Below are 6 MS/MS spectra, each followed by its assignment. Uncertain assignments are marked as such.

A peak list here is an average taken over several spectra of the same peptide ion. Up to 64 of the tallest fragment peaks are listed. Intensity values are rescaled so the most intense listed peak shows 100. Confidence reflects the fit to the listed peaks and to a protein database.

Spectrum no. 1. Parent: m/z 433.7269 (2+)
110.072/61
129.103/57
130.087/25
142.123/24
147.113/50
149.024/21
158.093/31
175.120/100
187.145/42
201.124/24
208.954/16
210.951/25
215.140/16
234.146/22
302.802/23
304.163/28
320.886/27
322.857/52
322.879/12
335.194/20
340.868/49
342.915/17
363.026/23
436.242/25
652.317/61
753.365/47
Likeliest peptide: LTTDTTSK
Est. probability: 99%
Bonds covered: 6 of 7 | Residues whose order the peaks leave open: T3-D4
Fragment annotation:
110.072/61 [?]
129.103/57 [y1-H2O]
130.087/25 [y1-NH3]
142.123/24 [?]
147.113/50 [y1]
149.024/21 [?]
158.093/31 [?]
175.120/100 [?]
187.145/42 [a2]
201.124/24 [?]
208.954/16 [?]
210.951/25 [?]
215.140/16 [b2]
234.146/22 [y2]
302.802/23 [?]
304.163/28 [?]
320.886/27 [?]
322.857/52 [?]
322.879/12 [?]
335.194/20 [y3]
340.868/49 [?]
342.915/17 [?]
363.026/23 [?]
436.242/25 [y4]
652.317/61 [y6]
753.365/47 [y7]

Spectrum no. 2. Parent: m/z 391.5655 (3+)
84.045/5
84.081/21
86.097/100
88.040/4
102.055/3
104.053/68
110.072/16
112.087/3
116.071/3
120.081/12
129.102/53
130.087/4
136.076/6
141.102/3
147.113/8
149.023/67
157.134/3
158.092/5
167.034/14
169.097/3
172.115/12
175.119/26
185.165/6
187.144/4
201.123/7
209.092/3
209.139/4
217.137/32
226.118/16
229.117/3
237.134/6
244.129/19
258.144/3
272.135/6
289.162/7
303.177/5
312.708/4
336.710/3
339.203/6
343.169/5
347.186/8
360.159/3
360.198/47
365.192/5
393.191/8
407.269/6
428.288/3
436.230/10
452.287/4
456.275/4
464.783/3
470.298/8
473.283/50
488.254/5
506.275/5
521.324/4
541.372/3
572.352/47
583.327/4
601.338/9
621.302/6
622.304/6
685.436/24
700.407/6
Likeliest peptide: MLDKIVIANR
Est. probability: 99%
Bonds covered: 9 of 9 | Species: Escherichia coli | Residues whose order the peaks leave open: none
Fragment annotation:
84.045/5 [?]
84.081/21 [imm K-NH3]
86.097/100 [imm L/I]
88.040/4 [imm D]
102.055/3 [?]
104.053/68 [imm M]
110.072/16 [?]
112.087/3 [imm R-NH3]
116.071/3 [?]
120.081/12 [?]
129.102/53 [?]
130.087/4 [?]
136.076/6 [?]
141.102/3 [?]
147.113/8 [?]
149.023/67 [?]
157.134/3 [?]
158.092/5 [y1-NH3]
167.034/14 [?]
169.097/3 [?]
172.115/12 [?]
175.119/26 [y1]
185.165/6 [?]
187.144/4 [?]
201.123/7 [internal LD-CO]
209.092/3 [?]
209.139/4 [?]
217.137/32 [a2]
226.118/16 [?]
229.117/3 [internal LD]
237.134/6 [?]
244.129/19 [internal DK]
258.144/3 [?]
272.135/6 [y2-NH3]
289.162/7 [y2]
303.177/5 [?]
312.708/4 [?]
336.710/3 [?]
339.203/6 [?]
343.169/5 [y3-NH3]
347.186/8 [?]
360.159/3 [b3]
360.198/47 [y3]
365.192/5 [?]
393.191/8 [?]
407.269/6 [y7 2+]
428.288/3 [?]
436.230/10 [?]
452.287/4 [?]
456.275/4 [internal DKIV]
464.783/3 [y8 2+]
470.298/8 [internal LDKI]
473.283/50 [y4]
488.254/5 [b4]
506.275/5 [?]
521.324/4 [y9 2+]
541.372/3 [?]
572.352/47 [y5]
583.327/4 [b5-H2O]
601.338/9 [b5]
621.302/6 [?]
622.304/6 [?]
685.436/24 [y6]
700.407/6 [b6]

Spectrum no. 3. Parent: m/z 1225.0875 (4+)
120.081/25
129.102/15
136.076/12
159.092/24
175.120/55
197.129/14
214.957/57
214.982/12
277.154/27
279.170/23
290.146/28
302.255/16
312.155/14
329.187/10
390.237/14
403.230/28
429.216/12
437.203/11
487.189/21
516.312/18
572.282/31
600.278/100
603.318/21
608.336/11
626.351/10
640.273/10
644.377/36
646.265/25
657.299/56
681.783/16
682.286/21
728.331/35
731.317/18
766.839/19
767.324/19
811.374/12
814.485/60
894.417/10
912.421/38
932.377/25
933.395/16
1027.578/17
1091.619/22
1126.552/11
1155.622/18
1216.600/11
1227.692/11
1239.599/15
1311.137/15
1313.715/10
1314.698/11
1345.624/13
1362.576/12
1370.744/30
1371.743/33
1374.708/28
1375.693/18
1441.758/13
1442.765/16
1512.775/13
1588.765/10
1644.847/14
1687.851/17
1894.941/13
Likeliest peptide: LNDC(cam)DTNVSSNAAVAFLGTTVTSN(deam)DDTLALQSSAAGSAQN(deam)VGIQILDR
Est. probability: 80%
Fragment annotation:
120.081/25 [imm F]
129.102/15 [?]
136.076/12 [?]
159.092/24 [?]
175.120/55 [y1]
197.129/14 [?]
214.957/57 [?]
214.982/12 [?]
277.154/27 [?]
279.170/23 [?]
290.146/28 [y2]
302.255/16 [?]
312.155/14 [?]
329.187/10 [internal LQS]
390.237/14 [?]
403.230/28 [y3]
429.216/12 [?]
437.203/11 [?]
487.189/21 [?]
516.312/18 [y4]
572.282/31 [?]
600.278/100 [?]
603.318/21 [?]
608.336/11 [?]
626.351/10 [y5-H2O]
640.273/10 [?]
644.377/36 [y5]
646.265/25 [?]
657.299/56 [?]
681.783/16 [?]
682.286/21 [?]
728.331/35 [?]
731.317/18 [?]
766.839/19 [?]
767.324/19 [?]
811.374/12 [?]
814.485/60 [y7]
894.417/10 [?]
912.421/38 [?]
932.377/25 [b8]
933.395/16 [b8 13C]
1027.578/17 [?]
1091.619/22 [?]
1126.552/11 [?]
1155.622/18 [?]
1216.600/11 [?]
1227.692/11 [y11]
1239.599/15 [?]
1311.137/15 [?]
1313.715/10 [?]
1314.698/11 [y12]
1345.624/13 [?]
1362.576/12 [b13]
1370.744/30 [?]
1371.743/33 [y13]
1374.708/28 [?]
1375.693/18 [?]
1441.758/13 [?]
1442.765/16 [y14]
1512.775/13 [?]
1588.765/10 [?]
1644.847/14 [?]
1687.851/17 [y17]
1894.941/13 [?]

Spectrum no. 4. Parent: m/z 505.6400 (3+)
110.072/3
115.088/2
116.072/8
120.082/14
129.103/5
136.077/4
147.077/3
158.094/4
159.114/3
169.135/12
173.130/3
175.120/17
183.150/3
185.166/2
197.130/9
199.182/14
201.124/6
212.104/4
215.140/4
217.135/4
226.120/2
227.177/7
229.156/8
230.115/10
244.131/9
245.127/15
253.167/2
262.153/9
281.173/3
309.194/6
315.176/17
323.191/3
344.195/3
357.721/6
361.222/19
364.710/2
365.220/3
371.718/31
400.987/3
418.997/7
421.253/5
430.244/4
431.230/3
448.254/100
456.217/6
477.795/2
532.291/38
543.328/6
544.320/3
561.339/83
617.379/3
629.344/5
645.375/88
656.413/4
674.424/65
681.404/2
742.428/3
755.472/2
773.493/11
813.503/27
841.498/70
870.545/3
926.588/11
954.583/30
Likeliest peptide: LRFDLPVLLSVSR
Est. probability: 99%
Bonds covered: 9 of 12 | Residues whose order the peaks leave open: L1-D4
Fragment annotation:
110.072/3 [?]
115.088/2 [?]
116.072/8 [?]
120.082/14 [imm F]
129.103/5 [?]
136.077/4 [?]
147.077/3 [?]
158.094/4 [y1-NH3]
159.114/3 [?]
169.135/12 [internal PV-CO]
173.130/3 [internal LS-CO]
175.120/17 [y1]
183.150/3 [?]
185.166/2 [?]
197.130/9 [internal PV]
199.182/14 [internal LL-CO]
201.124/6 [internal LS]
212.104/4 [?]
215.140/4 [?]
217.135/4 [?]
226.120/2 [?]
227.177/7 [internal LL]
229.156/8 [?]
230.115/10 [?]
244.131/9 [?]
245.127/15 [y2-NH3]
253.167/2 [b2-NH3]
262.153/9 [y2]
281.173/3 [y5 2+]
309.194/6 [?]
315.176/17 [?]
323.191/3 [b5 2+]
344.195/3 [y3-NH3]
357.721/6 [?]
361.222/19 [y3]
364.710/2 [?]
365.220/3 [?]
371.718/31 [b6 2+]
400.987/3 [?]
418.997/7 [?]
421.253/5 [b7 2+]
430.244/4 [y4-H2O]
431.230/3 [y4-NH3]
448.254/100 [y4]
456.217/6 [?]
477.795/2 [b8 2+]
532.291/38 [b4]
543.328/6 [y5-H2O]
544.320/3 [?]
561.339/83 [y5]
617.379/3 [a5]
629.344/5 [?]
645.375/88 [b5]
656.413/4 [y6-H2O]
674.424/65 [y6]
681.404/2 [?]
742.428/3 [b6]
755.472/2 [?]
773.493/11 [y7]
813.503/27 [a7]
841.498/70 [b7]
870.545/3 [y8]
926.588/11 [a8]
954.583/30 [b8]

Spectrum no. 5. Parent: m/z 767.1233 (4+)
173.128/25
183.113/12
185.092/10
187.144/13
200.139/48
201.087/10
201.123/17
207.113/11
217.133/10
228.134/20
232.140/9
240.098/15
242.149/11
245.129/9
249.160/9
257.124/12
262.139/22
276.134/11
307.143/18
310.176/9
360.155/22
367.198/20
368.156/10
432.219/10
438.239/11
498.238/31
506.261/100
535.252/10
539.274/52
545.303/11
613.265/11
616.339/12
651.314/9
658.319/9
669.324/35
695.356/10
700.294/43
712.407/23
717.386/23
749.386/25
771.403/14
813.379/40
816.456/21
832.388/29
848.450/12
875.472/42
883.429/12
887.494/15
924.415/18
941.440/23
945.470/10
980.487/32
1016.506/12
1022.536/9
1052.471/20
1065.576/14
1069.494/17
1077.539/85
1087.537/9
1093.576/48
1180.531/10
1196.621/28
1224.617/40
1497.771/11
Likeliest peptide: LTKGDAYVTSDVGQHQMFAALYYPFDK
Est. probability: 90%
Bonds covered: 9 of 26 | Species: Escherichia coli | Residues whose order the peaks leave open: L1-Y7, T9-F18, P24-F25, D26-K27
Fragment annotation:
173.128/25 [?]
183.113/12 [?]
185.092/10 [?]
187.144/13 [a2]
200.139/48 [?]
201.087/10 [?]
201.123/17 [?]
207.113/11 [?]
217.133/10 [?]
228.134/20 [?]
232.140/9 [?]
240.098/15 [?]
242.149/11 [?]
245.129/9 [?]
249.160/9 [?]
257.124/12 [?]
262.139/22 [y2]
276.134/11 [?]
307.143/18 [?]
310.176/9 [?]
360.155/22 [internal PFD]
367.198/20 [?]
368.156/10 [?]
432.219/10 [?]
438.239/11 [?]
498.238/31 [?]
506.261/100 [y4]
535.252/10 [?]
539.274/52 [?]
545.303/11 [?]
613.265/11 [?]
616.339/12 [?]
651.314/9 [y5-H2O]
658.319/9 [?]
669.324/35 [y5]
695.356/10 [?]
700.294/43 [?]
712.407/23 [?]
717.386/23 [?]
749.386/25 [b7]
771.403/14 [?]
813.379/40 [?]
816.456/21 [?]
832.388/29 [y6]
848.450/12 [b8]
875.472/42 [?]
883.429/12 [?]
887.494/15 [?]
924.415/18 [?]
941.440/23 [?]
945.470/10 [y7]
980.487/32 [?]
1016.506/12 [y8]
1022.536/9 [?]
1052.471/20 [?]
1065.576/14 [?]
1069.494/17 [?]
1077.539/85 [?]
1087.537/9 [y9]
1093.576/48 [?]
1180.531/10 [?]
1196.621/28 [?]
1224.617/40 [?]
1497.771/11 [?]

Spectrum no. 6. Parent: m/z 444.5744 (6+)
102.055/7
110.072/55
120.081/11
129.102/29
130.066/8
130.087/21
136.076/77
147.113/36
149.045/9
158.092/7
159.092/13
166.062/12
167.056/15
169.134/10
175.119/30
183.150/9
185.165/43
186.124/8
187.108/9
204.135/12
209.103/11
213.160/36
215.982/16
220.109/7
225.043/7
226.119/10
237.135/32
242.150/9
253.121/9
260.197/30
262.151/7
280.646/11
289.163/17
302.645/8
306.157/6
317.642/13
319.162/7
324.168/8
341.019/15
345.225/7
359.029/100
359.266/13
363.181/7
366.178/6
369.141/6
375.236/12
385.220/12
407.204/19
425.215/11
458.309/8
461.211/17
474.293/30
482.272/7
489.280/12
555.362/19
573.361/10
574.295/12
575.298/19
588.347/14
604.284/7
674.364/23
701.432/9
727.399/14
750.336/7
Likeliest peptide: LQLTGFHYKSRVHSTYGNVDVLK
Est. probability: 90%
Bonds covered: 6 of 22 | Species: Escherichia coli | Residues whose order the peaks leave open: L1-Q2, L3-N18
Fragment annotation:
102.055/7 [?]
110.072/55 [imm H]
120.081/11 [imm F]
129.102/29 [y1-H2O]
130.066/8 [?]
130.087/21 [y1-NH3]
136.076/77 [imm Y]
147.113/36 [y1]
149.045/9 [?]
158.092/7 [?]
159.092/13 [?]
166.062/12 [?]
167.056/15 [?]
169.134/10 [?]
175.119/30 [?]
183.150/9 [?]
185.165/43 [?]
186.124/8 [?]
187.108/9 [?]
204.135/12 [?]
209.103/11 [?]
213.160/36 [?]
215.982/16 [?]
220.109/7 [?]
225.043/7 [?]
226.119/10 [?]
237.135/32 [?]
242.150/9 [b2]
253.121/9 [?]
260.197/30 [y2]
262.151/7 [?]
280.646/11 [?]
289.163/17 [?]
302.645/8 [?]
306.157/6 [internal VHS-H2O]
317.642/13 [?]
319.162/7 [?]
324.168/8 [internal VHS]
341.019/15 [?]
345.225/7 [?]
359.029/100 [?]
359.266/13 [y3]
363.181/7 [?]
366.178/6 [?]
369.141/6 [?]
375.236/12 [?]
385.220/12 [?]
407.204/19 [?]
425.215/11 [internal VHST]
458.309/8 [?]
461.211/17 [?]
474.293/30 [y4]
482.272/7 [?]
489.280/12 [?]
555.362/19 [?]
573.361/10 [y5]
574.295/12 [?]
575.298/19 [?]
588.347/14 [?]
604.284/7 [?]
674.364/23 [?]
701.432/9 [?]
727.399/14 [y7-NH3]
750.336/7 [?]

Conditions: Organism(s): Escherichia coli. Method used for fragmentation: HCD.